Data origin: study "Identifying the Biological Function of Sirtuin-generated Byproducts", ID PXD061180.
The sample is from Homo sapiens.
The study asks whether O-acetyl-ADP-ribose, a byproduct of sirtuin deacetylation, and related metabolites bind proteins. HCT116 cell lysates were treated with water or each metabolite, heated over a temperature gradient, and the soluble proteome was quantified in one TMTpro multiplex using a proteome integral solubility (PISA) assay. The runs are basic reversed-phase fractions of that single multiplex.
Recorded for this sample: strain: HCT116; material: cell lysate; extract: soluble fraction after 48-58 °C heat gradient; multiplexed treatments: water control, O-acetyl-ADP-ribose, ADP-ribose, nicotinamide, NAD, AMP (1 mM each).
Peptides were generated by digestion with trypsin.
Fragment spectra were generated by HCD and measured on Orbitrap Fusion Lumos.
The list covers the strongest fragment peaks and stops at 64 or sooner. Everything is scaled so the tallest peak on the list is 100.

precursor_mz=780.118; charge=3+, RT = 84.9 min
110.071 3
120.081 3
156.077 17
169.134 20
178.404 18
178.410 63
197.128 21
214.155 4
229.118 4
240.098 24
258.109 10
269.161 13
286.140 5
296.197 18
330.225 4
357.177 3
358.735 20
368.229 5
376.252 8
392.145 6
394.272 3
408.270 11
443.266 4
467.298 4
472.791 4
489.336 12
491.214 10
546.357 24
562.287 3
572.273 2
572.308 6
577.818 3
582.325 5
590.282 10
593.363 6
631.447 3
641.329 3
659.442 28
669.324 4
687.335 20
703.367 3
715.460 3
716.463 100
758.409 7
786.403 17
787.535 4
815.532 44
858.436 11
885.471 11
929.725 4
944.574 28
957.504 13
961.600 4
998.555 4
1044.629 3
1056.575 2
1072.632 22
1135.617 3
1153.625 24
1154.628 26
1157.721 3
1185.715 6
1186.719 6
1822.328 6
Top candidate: [TMTpro]-ALGLGVEQLPVVFEDVVLH (0.99)
Elemental formula: C103[13C]7H177N23[15N]2O30 | Calculated monoisotopic mass: 2337.3269 Da | Bond coverage: 17 of 18 | Protein: Fatty acid synthase (FASN, P49327) | Residues: 902-920 | Observed mass: 2337.332 Da | Termini: one end was not made by the enzyme | Order not fixed by the main ion series: F13-E14
Peaks accounted for: {"imm(H)": 110.071, "imm(F)": 120.081, "y1": 156.077, "int PV-CO": 169.134, "int PV": 197.128, "int VE": 229.118, "int EQ-H2O": 240.098, "int EQ": 258.109, "y2": 269.161, "int GVE": 286.140, "int PVV": 296.197, "int VEQ": 357.177, "y3": 368.229, "b1": 376.252, "int FED": 392.145, "int PVVF": 443.266, "y4": 467.298, "b2": 489.336, "int VFED": 491.214, "b3": 546.357, "int PVVFE": 572.308, "y5": 582.325, "a4": 631.447, "b4": 659.442, "int PVVFED": 687.335, "b5": 716.463, "a6": 787.535, "b6": 815.532, "y7": 858.436, "b7": 944.574, "y8": 957.504, "y9": 1056.575, "b8": 1072.632, "y10-H2O": 1135.617, "y10": 1153.625, "y10+i": 1154.628, "a9": 1157.721, "b9": 1185.715, "b9+i": 1186.719}